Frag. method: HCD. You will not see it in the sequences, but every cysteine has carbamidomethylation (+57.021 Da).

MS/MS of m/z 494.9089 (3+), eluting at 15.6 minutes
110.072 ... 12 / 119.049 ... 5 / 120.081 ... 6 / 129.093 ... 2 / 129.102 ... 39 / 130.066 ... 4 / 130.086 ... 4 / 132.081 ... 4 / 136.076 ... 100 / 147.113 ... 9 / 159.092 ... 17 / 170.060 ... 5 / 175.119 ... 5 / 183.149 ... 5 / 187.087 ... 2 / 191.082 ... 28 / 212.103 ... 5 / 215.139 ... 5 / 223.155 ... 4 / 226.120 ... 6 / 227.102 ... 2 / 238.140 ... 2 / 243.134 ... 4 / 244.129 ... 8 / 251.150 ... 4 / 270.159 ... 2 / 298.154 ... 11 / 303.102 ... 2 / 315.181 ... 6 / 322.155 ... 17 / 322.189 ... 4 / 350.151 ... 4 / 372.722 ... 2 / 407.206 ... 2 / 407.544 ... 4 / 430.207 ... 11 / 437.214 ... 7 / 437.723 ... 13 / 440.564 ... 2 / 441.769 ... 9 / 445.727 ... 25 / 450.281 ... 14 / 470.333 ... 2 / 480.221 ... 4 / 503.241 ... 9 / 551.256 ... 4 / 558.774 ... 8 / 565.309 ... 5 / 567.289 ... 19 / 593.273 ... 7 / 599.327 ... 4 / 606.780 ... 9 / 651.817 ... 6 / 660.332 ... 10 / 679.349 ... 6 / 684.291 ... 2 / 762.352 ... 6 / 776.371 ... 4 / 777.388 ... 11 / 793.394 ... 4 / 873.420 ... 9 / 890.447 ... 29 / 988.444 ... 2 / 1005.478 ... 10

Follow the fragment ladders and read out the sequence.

The neutral mass is 1481.705 Da for the 3+ precursor at m/z 494.9089.

y series, C-terminal end first, starting from the mass of water plus a proton (19.018):
y1 147.113: +128.095 = K
y3 450.281: +303.168 = a gap (could be F + R, in either order)
y4 565.309: +115.028 = D
y5 679.349: +114.040 = N
y6 793.394: +114.045 = N
y7 890.447: +97.053 = P
y8 1005.478: +115.031 = D
Subtract the last y ion from the whole peptide (MH+): 477.23 = a gap (residues unknown)

Take a proton (1.007) as the start and read the b series from the N-terminus:
b2 350.151: +349.144 = a gap (could be W + Y, in either order)
b4 593.273: +243.122 = a gap (could be D + K, or R + S, in either order)

Across the two ladders, b 350.151 to the complement of y 1005.478: 128.09 = K

What the steps support is <gap 349.144>KDPNND<gap 303.168>K; they leave the rest open.

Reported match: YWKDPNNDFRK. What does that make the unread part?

YW weighs 349.143, for the gap of 349.144.
FR weighs 303.170, for the gap of 303.168.
Total: 1481.705 Da calculated, 1481.705 Da from the precursor.

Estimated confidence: 99%
Assigned peaks:
147.113,y1
450.281,y3
565.309,y4
679.349,y5
793.394,y6
890.447,y7
445.727,y7++
1005.478,y8
503.241,y8++
567.289,y9++
660.332,y10++
350.151,b2
593.273,b4
129.102,y1-H2O
130.086,y1-NH3
776.371,y6-NH3
873.420,y7-NH3
437.214,y7-NH3++
988.444,y8-NH3
558.774,y9-NH3++
651.817,y10-NH3++
322.155,a2
212.103,int. PN
244.129,int. KD
315.181,int. WK
430.207,int. WKD
120.081,immonium F
136.076,immonium Y
159.092,immonium W